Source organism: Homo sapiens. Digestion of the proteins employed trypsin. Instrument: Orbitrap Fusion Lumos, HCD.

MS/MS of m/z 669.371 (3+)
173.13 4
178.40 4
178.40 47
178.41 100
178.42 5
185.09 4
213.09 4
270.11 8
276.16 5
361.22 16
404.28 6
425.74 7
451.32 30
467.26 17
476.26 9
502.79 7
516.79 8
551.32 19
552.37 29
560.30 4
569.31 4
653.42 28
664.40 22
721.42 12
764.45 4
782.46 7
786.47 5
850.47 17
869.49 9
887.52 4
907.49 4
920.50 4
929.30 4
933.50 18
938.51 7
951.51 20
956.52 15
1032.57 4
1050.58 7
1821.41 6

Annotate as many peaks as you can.
b1+ 404.28, y1+ 451.32, b2+ 551.32, y2+ 552.37, y3+ 653.42, b3+ 664.40, b4+ 721.42, y4-H2O+ 764.45, y4+ 782.46, b5-CH4SO+ 786.47, b5+ 850.47, y5+ 869.49, b6-CH4SO+ 887.52, b6-H2O+ 933.50, y6-H2O+ 938.51, b6+ 951.51, y6+ 956.52, b7-H2O+ 1032.57, b7+ 1050.58

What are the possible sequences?
- (+304.21)-VM(+15.99)LGETVSSETTK(+304.21) [0.99]

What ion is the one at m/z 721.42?
Ion b4+ is the peak at m/z 721.42: the first 4 residues (VMLG), charge 1+.

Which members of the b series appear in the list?
b1, b2, b3, b4, b5, b6 and b7.

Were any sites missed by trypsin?
None present.